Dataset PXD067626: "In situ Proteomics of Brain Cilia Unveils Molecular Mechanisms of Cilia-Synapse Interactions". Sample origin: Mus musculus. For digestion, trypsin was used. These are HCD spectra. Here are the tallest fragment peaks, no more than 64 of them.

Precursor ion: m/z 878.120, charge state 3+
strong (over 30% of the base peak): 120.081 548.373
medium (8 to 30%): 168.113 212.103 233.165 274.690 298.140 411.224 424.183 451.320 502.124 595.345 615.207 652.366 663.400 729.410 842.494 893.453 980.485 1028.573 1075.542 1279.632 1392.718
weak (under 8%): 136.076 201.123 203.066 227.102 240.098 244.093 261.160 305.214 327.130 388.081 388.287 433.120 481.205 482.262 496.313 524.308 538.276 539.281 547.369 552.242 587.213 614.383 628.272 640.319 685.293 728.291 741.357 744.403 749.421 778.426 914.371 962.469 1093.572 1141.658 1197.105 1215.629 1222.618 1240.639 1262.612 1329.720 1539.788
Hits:
- IPEALAGPPNDFGLFLSDDDPK(+304.21) (confidence 99%)
Modifications: a TMTpro tag on K22; Chemical formula: C114[13C]7H183N25[15N]2O38; Calculated mass: 2631.3393 Da; Intensity explained: 72%; Cleavages seen: 16 of 21; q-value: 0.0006; From protein: Talin-1 (Tln1, P26039); Taxon: Mus musculus; Stretches of unproven order: I1-A4, P9-D11
Explained peaks: y1 = 451.320 | y2 = 548.373 | y2^2+ = 274.690 | y3 = 663.400 | y4 = 778.426 | y5 = 893.453 | y6 = 980.485 | y7 = 1093.572 | y8 = 1240.639 | b4 = 411.224 | b5 = 524.308 | b6 = 595.345 | b7 = 652.366 | b8 = 749.421 | b11 = 1075.542 | b12 = 1222.618 | b13 = 1279.632 | b14 = 1392.718 | b15 = 1539.788 | y6-18 = 962.469 | b13-17 = 1262.612 | a5 = 496.313 | internal LS = 201.123 | internal SD = 203.066 | internal PN = 212.103 | internal PE = 227.102 | internal LF-28 = 233.165 | internal LF = 261.160 | internal PEA = 298.140 | internal PND = 327.130 | internal PPND = 424.183 | internal SDDD = 433.120 | internal PEALA = 482.262 | internal PEALAG = 539.281 | internal PPNDFG = 628.272 | imm. F = 120.081 | whole tag = 305.214